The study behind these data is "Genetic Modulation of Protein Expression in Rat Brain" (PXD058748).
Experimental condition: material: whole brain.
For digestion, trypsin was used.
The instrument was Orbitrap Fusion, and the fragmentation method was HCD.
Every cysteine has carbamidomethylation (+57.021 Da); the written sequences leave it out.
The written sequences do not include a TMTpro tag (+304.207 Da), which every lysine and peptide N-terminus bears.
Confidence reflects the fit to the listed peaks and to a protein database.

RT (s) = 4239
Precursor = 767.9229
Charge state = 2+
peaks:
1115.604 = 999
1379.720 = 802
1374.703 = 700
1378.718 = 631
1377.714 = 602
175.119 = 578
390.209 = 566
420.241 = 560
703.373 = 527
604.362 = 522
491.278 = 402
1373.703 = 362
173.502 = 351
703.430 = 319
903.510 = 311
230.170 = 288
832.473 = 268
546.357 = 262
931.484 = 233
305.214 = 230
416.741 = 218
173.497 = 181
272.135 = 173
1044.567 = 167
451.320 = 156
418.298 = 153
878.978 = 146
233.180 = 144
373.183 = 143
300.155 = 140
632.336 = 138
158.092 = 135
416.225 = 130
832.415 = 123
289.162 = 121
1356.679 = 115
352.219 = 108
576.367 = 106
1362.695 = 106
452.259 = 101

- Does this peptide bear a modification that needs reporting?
  None.

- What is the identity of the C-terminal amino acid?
  The residue is arginine (R).

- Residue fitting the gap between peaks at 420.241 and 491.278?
  A residue mass of 71.037, that of alanine (A), matches the observed gap of 71.037.

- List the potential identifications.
  DAIVEALETNR
Est. probability: 0.99

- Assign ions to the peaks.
  y1-17 158.092; y1 175.119; y2-17 272.135; y2 289.162; VEA internal 300.155; whole tag 305.214; y3-17 373.183; y3 390.209; b1 420.241; b2 491.278; a3 576.367; b3 604.362; y5 632.336; y6 703.373; b4 703.430; y7 832.415; b5 832.473; b6 903.510; y8 931.484; y9 1044.567; y10 1115.604